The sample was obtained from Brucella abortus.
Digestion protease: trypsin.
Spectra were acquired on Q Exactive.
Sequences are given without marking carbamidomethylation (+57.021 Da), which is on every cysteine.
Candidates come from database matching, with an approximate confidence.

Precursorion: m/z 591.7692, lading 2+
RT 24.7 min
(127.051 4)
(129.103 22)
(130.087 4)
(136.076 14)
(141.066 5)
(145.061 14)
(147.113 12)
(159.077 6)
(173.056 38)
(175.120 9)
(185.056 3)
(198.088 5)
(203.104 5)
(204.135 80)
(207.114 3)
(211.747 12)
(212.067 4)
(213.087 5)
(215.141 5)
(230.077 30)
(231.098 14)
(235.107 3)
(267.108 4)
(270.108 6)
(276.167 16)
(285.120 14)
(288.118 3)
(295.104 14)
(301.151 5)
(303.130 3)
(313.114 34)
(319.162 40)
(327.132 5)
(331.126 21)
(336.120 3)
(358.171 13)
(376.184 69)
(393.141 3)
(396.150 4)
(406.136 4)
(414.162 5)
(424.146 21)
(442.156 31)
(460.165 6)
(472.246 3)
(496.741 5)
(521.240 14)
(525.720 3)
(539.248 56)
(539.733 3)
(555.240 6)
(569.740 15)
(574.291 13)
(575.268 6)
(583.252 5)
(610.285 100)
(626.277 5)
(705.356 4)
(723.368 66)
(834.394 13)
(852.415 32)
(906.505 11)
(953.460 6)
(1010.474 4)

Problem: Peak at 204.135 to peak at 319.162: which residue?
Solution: The two peaks differ by 115.027; this matches asparagine (N) with deamidation, residue mass 115.027.

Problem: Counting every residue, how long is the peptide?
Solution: A total of 12 residues.

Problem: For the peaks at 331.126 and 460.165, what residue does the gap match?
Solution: The peaks are 129.039 apart, matching glutamate (E) with residue mass 129.043.

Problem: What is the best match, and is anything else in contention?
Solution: DGGTEIAYGN(deam)GK - very strong, 98%

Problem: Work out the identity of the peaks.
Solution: y1-H2O 129.103, y1-NH3 130.087, imm. Y 136.076, int GT-H2O 141.066, a2 145.061, y1 147.113, int GT 159.077, b2 173.056, int TE-CO 203.104, y2 204.135, int AY-CO 207.114, b3-H2O 212.067, int TE-H2O 213.087, b3 230.077, int TE 231.098, int AY 235.107, int GTE-H2O 270.108, int GTE 288.118, y3-H2O 301.151, a4 303.130, b4-H2O 313.114, y3 319.162, b4 331.126, int YGN(deam) 336.120, y4-H2O 358.171, y4 376.184, int YGN(deam)G 393.141, b5-H2O 442.156, b5 460.165, y10-H2O 2+ 496.741, y5 539.248, b6-H2O 555.240, p-NH3 2+ 583.252, y6 610.285, b7-H2O 626.277, y7 723.368, y8-H2O 834.394, y8 852.415, y9 953.460, y10 1010.474

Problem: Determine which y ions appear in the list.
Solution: y1, y2, y3, y4, y5, y6, y7, y8, y9 and y10.

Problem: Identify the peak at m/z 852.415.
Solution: The peak at m/z 852.415 comes from y8, that is, the last 8 residues (EIAYGNGK), charge 1+.

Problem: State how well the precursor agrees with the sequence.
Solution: Expected m/z 591.7673; deviation +3.2 ppm.